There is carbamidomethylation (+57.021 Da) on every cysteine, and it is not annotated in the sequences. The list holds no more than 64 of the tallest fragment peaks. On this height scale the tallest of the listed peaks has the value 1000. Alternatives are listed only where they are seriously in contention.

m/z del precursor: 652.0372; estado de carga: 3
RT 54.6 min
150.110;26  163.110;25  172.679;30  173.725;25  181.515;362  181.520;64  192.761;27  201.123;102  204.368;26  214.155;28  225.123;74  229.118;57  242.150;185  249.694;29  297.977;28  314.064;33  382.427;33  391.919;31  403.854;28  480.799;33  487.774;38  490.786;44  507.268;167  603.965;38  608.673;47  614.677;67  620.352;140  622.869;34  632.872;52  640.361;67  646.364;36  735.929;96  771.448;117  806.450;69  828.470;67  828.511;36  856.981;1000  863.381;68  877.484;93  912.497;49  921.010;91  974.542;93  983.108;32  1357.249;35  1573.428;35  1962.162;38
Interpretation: LQGNANLRLPASVLGAGFR
Estimated probability: 99%
Elemental formula: C86H144N28O24 | Calculated monoisotopic mass: 1953.0908 Da | Matched intensity: 61% | Measured neutral mass: 1953.090 Da | Residues the ladder does not order: N6-L9, S12-V13, G15-R19
Identified fragments: 507.27 [y5] | 620.35 [y6] | 806.45 [y8] | 877.48 [y9] | 974.54 [y10] | 487.77 [y10++] | 735.93 [y14++] | 771.45 [y15++] | 828.47 [y16++] | 856.98 [y17++] | 921.01 [y18++] | 242.15 [b2] | 490.79 [b9++] | 912.50 [y18-NH3++] | 225.12 [b2-NH3] | 214.16 [a2] | 646.36 [precursor-NH3+++]

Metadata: This sample is of Chlamydomonas reinhardtii origin. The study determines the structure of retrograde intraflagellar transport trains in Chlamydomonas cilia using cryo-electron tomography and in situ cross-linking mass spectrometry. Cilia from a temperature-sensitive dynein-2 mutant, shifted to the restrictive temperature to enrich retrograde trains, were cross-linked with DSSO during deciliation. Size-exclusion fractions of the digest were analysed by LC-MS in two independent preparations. Deciliated cilia cross-linked in situ with 1 mM DSSO, acetone precipitated, reduced, alkylated, digested with trypsin/LysC, C18 desalted, fractionated by Superdex 30 size exclusion chromatography; Orbitrap Eclipse LC-MS with FAIMS at several compensation voltages. Sample conditions: strain: CC-4422 (dhc1b-3, mt+); genotype: dhc1b-3 temperature-sensitive dynein-2 heavy chain mutant; material: cilia; treatment: 34 °C for 10 hours, in situ DSSO cross-linking; medium: Tris-acetate-phosphate (TAP); extract: DSSO cross-linked peptides, size exclusion chromatography fraction; fraction: SEC C4. Proteins were cut into peptides with trypsin. Acquisition was done on Orbitrap Eclipse.